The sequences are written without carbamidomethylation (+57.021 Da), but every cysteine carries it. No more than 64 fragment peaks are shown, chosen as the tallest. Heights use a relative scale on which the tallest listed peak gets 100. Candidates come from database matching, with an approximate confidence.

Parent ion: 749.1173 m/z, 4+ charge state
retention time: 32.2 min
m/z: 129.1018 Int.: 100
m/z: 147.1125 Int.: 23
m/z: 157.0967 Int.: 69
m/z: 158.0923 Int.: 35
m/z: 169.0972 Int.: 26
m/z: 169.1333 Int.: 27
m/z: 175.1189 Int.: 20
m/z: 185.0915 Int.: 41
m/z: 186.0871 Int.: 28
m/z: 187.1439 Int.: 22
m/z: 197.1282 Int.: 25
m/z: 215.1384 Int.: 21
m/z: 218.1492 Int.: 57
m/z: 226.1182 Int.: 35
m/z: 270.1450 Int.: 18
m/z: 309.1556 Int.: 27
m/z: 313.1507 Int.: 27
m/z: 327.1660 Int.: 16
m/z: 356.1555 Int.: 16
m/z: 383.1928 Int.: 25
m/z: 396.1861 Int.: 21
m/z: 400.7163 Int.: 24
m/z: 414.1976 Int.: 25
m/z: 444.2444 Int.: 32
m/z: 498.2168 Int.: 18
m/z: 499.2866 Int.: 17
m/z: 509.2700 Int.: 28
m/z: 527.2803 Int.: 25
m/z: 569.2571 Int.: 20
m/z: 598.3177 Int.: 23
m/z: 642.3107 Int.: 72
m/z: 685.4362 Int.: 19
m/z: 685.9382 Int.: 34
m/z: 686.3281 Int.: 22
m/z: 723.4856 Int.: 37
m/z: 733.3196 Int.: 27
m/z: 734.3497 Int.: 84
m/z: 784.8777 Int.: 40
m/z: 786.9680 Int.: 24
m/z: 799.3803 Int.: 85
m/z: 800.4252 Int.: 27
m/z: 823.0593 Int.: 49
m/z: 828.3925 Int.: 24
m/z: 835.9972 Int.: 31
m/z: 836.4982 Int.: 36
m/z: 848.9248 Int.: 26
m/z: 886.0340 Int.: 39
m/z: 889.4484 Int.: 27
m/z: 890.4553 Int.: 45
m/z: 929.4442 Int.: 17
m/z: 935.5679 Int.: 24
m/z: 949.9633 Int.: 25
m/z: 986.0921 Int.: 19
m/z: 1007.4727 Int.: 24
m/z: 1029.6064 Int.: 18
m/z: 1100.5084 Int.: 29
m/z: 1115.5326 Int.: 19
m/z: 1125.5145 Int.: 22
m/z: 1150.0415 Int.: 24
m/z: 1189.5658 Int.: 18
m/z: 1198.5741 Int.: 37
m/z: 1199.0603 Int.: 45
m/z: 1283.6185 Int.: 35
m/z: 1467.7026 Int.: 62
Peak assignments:
147.1125,y1
218.1492,y2
444.2444,y4
800.4252,y7
400.7163,y7 2+
1115.5326,y10
1283.6185,y12
642.3107,y12 2+
1467.7026,y14
734.3497,y14 2+
784.8777,y15 2+
848.9248,y16 2+
949.9633,y18 2+
1007.4727,y19 2+
1100.5084,y21 2+
1150.0415,y22 2+
1198.5741,y23 2+
799.3803,y23 3+
823.0593,y24 3+
185.0915,b2
313.1507,b3
414.1976,b4
527.2803,b5
598.3177,b6
129.1018,y1-H2O
1189.5658,y23-H2O 2+
396.1861,b4-H2O
509.2700,b5-H2O
157.0967,a2
499.2866,a5
169.0972,int AP
169.1333,int PV-CO
187.1439,int TL-CO
197.1282,int PV
215.1384,int TL
226.1182,int PQ
309.1556,int PQT-H2O
327.1660,int PQT
383.1928,int PVGE
498.2168,int PVGED
569.2571,int PVGEDA
Ranking: {"SPQTLAPVGEDAMKTPSPAAEDAREPEAK": "near certain"}
Theoretical neutral mass: 2992.4448 Da
Mass error: -1.6 ppm
Matched intensity: 70%
Species: Homo sapiens
Observed mass: 2992.440 Da

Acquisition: Species: Homo sapiens. Sample conditions: clinical group: histologically normal; time: fetal; material: testis; extract: basic reversed-phase peptide fractionation; method: basic reversed-phase fractionation, LTQ Orbitrap Elite; fraction: 26. Enzyme: trypsin. Peptides were fragmented with HCD.